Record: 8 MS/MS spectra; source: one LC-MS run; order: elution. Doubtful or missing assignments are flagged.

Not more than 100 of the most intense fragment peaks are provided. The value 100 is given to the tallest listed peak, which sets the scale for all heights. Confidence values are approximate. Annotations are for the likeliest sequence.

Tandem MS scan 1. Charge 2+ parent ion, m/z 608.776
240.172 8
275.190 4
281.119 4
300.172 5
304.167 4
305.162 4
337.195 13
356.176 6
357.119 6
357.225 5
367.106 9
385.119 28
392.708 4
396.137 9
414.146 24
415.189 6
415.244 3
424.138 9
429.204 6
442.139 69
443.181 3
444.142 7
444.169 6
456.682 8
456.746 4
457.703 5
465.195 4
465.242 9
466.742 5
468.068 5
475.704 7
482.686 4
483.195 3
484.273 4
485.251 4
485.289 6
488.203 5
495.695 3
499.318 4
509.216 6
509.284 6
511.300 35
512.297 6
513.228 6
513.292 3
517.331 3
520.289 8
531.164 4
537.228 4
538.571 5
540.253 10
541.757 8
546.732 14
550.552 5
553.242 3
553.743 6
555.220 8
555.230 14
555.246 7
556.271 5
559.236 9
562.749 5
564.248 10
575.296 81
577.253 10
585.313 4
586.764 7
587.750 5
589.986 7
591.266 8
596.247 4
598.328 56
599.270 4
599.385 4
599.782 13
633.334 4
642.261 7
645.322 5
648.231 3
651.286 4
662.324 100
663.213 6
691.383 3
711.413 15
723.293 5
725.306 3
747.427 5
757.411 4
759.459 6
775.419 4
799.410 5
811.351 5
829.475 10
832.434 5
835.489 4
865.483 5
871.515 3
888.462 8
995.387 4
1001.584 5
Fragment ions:
y5: 575.296
y6 +S: 662.324
y7 +L: 775.419
y8 +G: 832.434
y9++ +P: 465.242
b4: 385.119
b5 +G: 442.139
b6 +L: 555.220
b7 +S: 642.261
y3-CH4SO: 357.225
y5-CH4SO: 511.300
y6-CH4SO: 598.328
y7-CH4SO: 711.413
y7-H2O: 757.411
y9-CH4SO: 865.483
y10-NH3++: 485.251
b4-H2O: 367.106
a5: 414.146
precursor-H2O++: 599.782
Proposed peptides:
#1 C[Pyro-carbamidomethyl]SGPGLSPGM[Oxidation]VR [15%]
#2 C[Pyro-carbamidomethyl]SGPGLSP[Oxidation]GMVR [15%]

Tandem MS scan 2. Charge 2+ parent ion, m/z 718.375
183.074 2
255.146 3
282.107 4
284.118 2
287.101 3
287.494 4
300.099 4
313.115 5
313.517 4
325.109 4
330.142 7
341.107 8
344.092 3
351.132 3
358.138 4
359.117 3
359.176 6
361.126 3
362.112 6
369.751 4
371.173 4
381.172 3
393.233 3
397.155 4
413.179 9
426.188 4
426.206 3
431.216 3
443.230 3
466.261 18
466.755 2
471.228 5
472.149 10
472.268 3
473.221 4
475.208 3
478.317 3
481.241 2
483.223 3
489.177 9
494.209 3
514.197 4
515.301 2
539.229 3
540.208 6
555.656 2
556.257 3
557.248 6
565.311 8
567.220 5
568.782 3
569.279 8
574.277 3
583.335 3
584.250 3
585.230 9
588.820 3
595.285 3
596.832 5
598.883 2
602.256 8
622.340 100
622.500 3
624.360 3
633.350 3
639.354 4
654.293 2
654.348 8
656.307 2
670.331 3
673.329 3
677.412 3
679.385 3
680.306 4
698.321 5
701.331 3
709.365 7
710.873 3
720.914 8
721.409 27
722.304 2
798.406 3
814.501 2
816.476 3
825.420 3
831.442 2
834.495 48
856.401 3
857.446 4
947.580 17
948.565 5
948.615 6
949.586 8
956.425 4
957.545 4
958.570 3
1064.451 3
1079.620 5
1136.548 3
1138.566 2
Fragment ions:
y4: 466.261
y5 +V: 565.311
y6 +G: 622.340
y7 +V: 721.409
y8 +L: 834.495
y9 +L: 947.580
y11++ +NM: 596.832
y12++ +N[Deamidated]: 654.348
b4: 358.138
b5 +M: 489.177
b6 +L: 602.256
y2-NH3: 255.146
b4-NH3: 341.107
b5-NH3: 472.149
b6-H2O: 584.250
b6-NH3: 585.230
b7-NH3: 698.321
b12-NH3++: 574.277
a4: 330.142
precursor-H2O++: 709.365
int GN[Deamidated]N: 287.101
int NML: 359.176
Proposed peptides:
#1 AGN[Deamidated]NMLLVGVHGPR [95%]
Intensity explained: 53%; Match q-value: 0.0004; Stretches of unproven order: A1-G2, H11-R14

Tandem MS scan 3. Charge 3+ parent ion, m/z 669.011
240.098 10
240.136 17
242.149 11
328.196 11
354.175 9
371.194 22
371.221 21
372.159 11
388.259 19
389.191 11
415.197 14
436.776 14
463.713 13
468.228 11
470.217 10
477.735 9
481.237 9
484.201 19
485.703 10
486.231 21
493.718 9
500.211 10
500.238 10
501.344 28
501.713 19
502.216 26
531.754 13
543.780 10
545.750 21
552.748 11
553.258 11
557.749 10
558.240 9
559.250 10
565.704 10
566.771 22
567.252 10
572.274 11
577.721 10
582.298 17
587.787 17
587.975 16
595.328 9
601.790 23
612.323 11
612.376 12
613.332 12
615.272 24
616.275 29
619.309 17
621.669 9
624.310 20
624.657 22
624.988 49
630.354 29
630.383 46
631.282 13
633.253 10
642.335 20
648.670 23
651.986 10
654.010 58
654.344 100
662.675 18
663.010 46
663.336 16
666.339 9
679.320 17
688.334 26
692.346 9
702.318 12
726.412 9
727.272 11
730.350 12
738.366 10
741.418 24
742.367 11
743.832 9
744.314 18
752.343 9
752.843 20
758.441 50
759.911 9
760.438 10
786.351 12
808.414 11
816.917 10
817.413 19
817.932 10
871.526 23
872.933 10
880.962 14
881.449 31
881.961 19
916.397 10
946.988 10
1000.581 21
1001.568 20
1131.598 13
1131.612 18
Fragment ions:
y13++: 817.413
y14++ +Q: 881.449
y14+++: 587.975
b3 +IEQ: 371.194
b4 +E: 500.238
b14++: 872.933
y13-H2O++: 808.414
precursor-H2O+++: 662.675
precursor-NH3+++: 663.010
Proposed peptides:
#1 IEQETQKRC[Carbamidomethyl]LTQNDLK via the M+1 peak [30%]

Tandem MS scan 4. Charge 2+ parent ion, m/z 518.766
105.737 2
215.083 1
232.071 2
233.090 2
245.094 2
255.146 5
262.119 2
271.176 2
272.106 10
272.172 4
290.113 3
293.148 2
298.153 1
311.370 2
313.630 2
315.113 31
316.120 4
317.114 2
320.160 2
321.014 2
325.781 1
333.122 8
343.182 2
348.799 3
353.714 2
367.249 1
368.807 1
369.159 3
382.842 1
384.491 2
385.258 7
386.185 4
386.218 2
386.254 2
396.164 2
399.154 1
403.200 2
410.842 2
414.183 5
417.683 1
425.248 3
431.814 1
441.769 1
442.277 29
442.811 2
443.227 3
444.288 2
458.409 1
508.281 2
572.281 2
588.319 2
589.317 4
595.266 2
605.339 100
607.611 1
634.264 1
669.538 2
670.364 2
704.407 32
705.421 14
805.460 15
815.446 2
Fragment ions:
y2 +PR: 272.172
y3 +L: 385.258
y4 +G: 442.277
y5 +Y: 605.339
y6 +V: 704.407
y7 +T: 805.460
b2 +[Carbamyl]-GM: 232.071
b3 +T: 333.122
y2-NH3: 255.146
y4-NH3: 425.248
y5-NH3: 588.319
b3-H2O: 315.113
b4-H2O: 414.183
b6-H2O: 634.264
int VYG: 320.160
Proposed peptides:
#1 [Carbamyl]-GMTVYGLPR [85%]
Intensity explained: 69%; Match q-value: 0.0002; Stretches of unproven order: G1-M2, P8-R9

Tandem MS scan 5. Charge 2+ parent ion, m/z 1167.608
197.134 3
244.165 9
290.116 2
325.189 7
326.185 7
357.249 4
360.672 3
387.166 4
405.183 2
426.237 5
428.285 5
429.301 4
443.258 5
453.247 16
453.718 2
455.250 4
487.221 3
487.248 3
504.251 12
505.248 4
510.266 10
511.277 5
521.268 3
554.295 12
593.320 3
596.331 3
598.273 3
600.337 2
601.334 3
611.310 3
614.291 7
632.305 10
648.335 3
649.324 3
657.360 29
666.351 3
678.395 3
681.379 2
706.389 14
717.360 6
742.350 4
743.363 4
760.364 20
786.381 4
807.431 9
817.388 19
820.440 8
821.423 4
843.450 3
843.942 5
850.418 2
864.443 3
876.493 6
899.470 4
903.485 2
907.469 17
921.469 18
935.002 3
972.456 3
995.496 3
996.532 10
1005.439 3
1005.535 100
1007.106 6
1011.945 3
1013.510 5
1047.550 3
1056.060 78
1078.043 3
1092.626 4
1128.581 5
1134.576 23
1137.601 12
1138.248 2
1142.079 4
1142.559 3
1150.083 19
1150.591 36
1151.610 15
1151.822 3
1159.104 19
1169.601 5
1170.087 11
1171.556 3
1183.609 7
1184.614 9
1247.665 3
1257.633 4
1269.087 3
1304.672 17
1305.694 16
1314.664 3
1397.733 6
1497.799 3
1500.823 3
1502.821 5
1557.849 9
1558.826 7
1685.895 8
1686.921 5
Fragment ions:
y2 +PK: 244.165
y4 +EN: 487.248
y5 +I: 600.337
y6 +C[Carbamidomethyl]: 760.364
b9: 1151.610
y6-H2O: 742.350
b9-NH3: 1134.576
Proposed peptides:
#1 DILQERIPWVPPEC[Carbamidomethyl]IENPK via the M+1 peak [40%]

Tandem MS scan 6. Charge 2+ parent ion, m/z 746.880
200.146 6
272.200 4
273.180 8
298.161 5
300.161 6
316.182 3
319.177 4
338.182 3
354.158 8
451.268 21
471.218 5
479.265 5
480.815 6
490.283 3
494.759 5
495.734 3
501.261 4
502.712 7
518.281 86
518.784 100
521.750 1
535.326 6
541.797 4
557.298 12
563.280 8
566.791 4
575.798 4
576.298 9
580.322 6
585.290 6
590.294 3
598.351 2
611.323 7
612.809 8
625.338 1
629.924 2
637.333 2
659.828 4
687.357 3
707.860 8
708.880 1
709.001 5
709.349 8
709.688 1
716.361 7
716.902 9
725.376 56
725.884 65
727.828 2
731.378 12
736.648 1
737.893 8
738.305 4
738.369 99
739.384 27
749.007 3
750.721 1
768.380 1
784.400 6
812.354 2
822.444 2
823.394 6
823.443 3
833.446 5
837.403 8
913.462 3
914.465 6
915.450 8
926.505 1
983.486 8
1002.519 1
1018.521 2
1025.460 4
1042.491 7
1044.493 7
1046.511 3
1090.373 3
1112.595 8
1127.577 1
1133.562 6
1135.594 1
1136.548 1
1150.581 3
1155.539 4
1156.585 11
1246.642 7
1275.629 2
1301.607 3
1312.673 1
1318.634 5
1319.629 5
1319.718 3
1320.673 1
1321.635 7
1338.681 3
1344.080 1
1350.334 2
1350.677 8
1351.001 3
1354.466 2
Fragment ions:
y2 +YR: 338.182
y3 +L: 451.268
y5 +EE: 709.349
y6 +L: 822.444
y8++ +GR: 518.281
y9 +D: 1150.581
y9++: 575.798
b6: 784.400
b7 +E: 913.462
b8 +E: 1042.491
b8++: 521.750
b10 +LY: 1318.634
b10++: 659.828
y4-NH3: 563.280
y8-NH3: 1018.521
y9-NH3: 1133.562
y9-H2O++: 566.791
y10-NH3: 1246.642
b8-NH3: 1025.460
b10-NH3: 1301.607
precursor-NH3++: 738.369
y8++ 13C: 518.784
b10 13C: 1319.629
Proposed peptides:
#1 [Carbamyl]-WIDGRLEELYR [90%]
Intensity explained: 44%; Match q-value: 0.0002; Stretches of unproven order: W1-I2, G4-R5

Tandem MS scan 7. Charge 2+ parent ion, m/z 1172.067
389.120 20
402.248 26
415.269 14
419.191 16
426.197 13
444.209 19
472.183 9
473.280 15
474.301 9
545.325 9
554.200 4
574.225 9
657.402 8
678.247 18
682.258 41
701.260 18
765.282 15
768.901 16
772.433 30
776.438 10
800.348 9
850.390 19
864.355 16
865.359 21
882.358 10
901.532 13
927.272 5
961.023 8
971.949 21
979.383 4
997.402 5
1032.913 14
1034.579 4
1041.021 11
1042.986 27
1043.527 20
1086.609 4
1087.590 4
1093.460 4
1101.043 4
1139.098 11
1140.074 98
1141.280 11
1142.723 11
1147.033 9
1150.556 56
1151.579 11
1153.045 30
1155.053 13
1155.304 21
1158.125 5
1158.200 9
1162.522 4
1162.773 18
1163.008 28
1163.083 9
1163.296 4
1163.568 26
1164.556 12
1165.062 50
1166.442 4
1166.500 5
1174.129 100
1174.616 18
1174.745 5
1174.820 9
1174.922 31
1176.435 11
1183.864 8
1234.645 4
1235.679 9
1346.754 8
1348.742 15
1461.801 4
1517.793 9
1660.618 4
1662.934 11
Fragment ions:
y3 +VQR: 402.248
y4 +A: 473.280
y6 +LA: 657.402
y7 +D: 772.433
y10 +EGK: 1086.609
y12 +LF: 1346.754
y13 +D: 1461.801
b4: 554.200
b5 +Q: 682.258
b7 +TV: 882.358
b8 +D: 997.402
b3-H2O: 389.120
b6-H2O: 765.282
b7-H2O: 864.355
b7-NH3: 865.359
b8-H2O: 979.383
b9-NH3: 1093.460
precursor-CH4SO++: 1140.074
precursor-H2O++: 1163.083
precursor-NH3++: 1163.568
Proposed peptides:
#1 [Carbamyl]-TDM[Oxidation]FQTVDLFEGKDLAAVQR [40%]

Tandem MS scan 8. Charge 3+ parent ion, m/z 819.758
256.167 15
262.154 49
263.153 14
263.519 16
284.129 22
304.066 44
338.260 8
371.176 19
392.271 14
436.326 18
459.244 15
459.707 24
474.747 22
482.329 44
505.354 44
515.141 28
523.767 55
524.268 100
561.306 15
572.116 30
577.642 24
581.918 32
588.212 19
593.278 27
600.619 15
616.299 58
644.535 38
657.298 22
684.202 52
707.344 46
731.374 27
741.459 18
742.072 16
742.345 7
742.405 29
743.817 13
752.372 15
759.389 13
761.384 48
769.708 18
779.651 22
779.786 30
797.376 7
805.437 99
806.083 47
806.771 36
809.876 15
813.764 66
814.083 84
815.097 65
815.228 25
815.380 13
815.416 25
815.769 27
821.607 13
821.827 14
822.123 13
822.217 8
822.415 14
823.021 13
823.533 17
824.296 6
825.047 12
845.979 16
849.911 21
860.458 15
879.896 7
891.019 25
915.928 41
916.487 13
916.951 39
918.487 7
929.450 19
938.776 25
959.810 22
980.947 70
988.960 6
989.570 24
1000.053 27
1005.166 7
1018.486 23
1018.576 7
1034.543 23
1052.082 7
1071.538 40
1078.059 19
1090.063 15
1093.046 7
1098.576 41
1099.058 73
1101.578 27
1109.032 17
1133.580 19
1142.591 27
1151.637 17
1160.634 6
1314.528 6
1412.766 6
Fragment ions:
y2 +SR: 262.154
y5 +VAE: 561.306
y7 +AE: 761.384
y8++ +R: 459.244
y9++ +E: 523.767
y19++: 1101.578
b2 +[Carbamyl]-LV: 256.167
b4 +IL: 482.329
b19++: 1098.576
y14-NH3++: 822.415
y19-NH3++: 1093.046
y20-NH3++: 1142.591
b19-NH3++: 1090.063
b20-NH3++: 1133.580
precursor-H2O+++: 813.764
precursor-NH3+++: 814.083
Proposed peptides:
#1 [Carbamyl]-LVILEGELERSEERAEVAESR [35%]

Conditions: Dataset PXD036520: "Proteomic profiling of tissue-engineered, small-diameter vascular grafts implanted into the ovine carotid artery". The sample derives from Ovis aries. Proteomic profiling of biodegradable small-diameter tissue-engineered vascular grafts explanted from the sheep carotid artery after long-term implantation, to find molecular signatures of graft remodelling or failure. Grafts are compared with intact contralateral carotid arteries from the same animals. Peptides were generated by digestion with trypsin. These spectra were measured on timsTOF Pro.